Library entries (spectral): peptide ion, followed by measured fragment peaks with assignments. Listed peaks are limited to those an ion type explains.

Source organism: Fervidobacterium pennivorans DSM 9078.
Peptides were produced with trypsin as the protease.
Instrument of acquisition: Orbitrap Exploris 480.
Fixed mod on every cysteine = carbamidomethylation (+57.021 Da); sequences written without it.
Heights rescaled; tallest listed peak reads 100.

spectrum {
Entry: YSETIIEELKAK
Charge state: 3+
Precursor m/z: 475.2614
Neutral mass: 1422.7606
mz[129.102]=79 y1-H2O
mz[130.086]=7 y1-NH3
mz[136.075]=100 immonium Y
mz[147.112]=15 y1
mz[200.140]=3 y2-H2O
mz[201.123]=9 y2-NH3
mz[218.150]=8 y2
mz[223.107]=9 a2
mz[251.102]=5 b2
mz[346.244]=4 y3
mz[459.329]=4 y4
mz[463.182]=3 b4-H2O
mz[588.375]=5 y5
mz[717.413]=17 y6
mz[830.496]=17 y7
mz[943.576]=4 y8
mz[1044.634]=3 y9
}
Probability: 99%

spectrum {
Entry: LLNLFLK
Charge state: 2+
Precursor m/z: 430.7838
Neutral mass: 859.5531
mz[120.081]=50 immonium F
mz[129.102]=23 y1-H2O
mz[130.087]=11 y1-NH3
mz[147.112]=21 y1
mz[199.180]=100 a2
mz[227.174]=17 b2
mz[242.187]=6 y2-H2O
mz[260.197]=23 y2
mz[341.217]=23 b3
mz[375.203]=48 internal-NLF
mz[407.264]=34 y3
mz[520.347]=14 y4
mz[617.368]=13 y5-NH3
mz[634.391]=70 y5
mz[747.475]=50 y6
}
Probability: 99%